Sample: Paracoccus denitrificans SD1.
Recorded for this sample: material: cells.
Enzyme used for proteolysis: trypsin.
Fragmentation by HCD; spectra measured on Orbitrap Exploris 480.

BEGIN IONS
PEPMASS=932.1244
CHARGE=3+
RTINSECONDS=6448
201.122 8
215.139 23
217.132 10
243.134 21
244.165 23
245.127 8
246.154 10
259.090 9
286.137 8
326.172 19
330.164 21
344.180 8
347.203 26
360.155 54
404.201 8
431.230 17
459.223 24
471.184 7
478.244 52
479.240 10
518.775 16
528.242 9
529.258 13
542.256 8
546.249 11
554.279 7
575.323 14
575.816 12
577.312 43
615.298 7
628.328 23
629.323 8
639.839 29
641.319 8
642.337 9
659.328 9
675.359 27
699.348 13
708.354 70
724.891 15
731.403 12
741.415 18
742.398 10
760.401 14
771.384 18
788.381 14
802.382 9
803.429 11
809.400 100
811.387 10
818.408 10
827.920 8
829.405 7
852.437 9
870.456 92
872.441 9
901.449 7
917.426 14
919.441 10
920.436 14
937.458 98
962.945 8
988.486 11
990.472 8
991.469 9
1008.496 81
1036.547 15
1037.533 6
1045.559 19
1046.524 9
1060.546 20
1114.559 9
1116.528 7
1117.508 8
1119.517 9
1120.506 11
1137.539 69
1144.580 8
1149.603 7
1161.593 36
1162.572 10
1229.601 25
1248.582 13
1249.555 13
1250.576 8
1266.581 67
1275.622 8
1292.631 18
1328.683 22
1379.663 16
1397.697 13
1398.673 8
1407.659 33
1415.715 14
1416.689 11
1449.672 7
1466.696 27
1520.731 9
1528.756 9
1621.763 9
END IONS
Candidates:
1. VKDDGILEPFDVSLEEAQTMVMTAR, 99%
Mods: none
Molecular formula: C120H196N30O42S2
Error: -1.8 ppm
Intensity explained: 62%
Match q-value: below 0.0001
Species: Paracoccus denitrificans
Precursor neutral mass: 2793.351 Da
Annotation: 201.122 -> internal-SL, 215.139 -> internal-LE-CO, 217.132 -> internal-PF-CO, 243.134 -> internal-LE, 245.127 -> internal-PF, 246.154 -> y2, 259.090 -> internal-EE, 286.137 -> internal-DGI, 326.172 -> b3-NH3, 330.164 -> internal-SLE, 347.203 -> y3, 360.155 -> internal-PFD, 459.223 -> internal-PFDV, 478.244 -> y4, 577.312 -> y5, 628.328 -> b6, 699.348 -> b13-H2O²⁺, 708.354 -> y6, 741.415 -> b7, 809.400 -> y7, 852.437 -> b8-H2O, 870.456 -> b8, 919.441 -> y8-H2O, 920.436 -> y8-NH3, 937.458 -> y8, 991.469 -> y9-NH3, 1008.496 -> y9, 1119.517 -> y10-H2O, 1120.506 -> y10-NH3, 1137.539 -> y10, 1229.601 -> b11, 1249.555 -> y11-NH3, 1266.581 -> y11, 1328.683 -> b12, 1379.663 -> y12, 1397.697 -> b13-H2O, 1398.673 -> b13-NH3, 1415.715 -> b13, 1449.672 -> y13-NH3, 1466.696 -> y13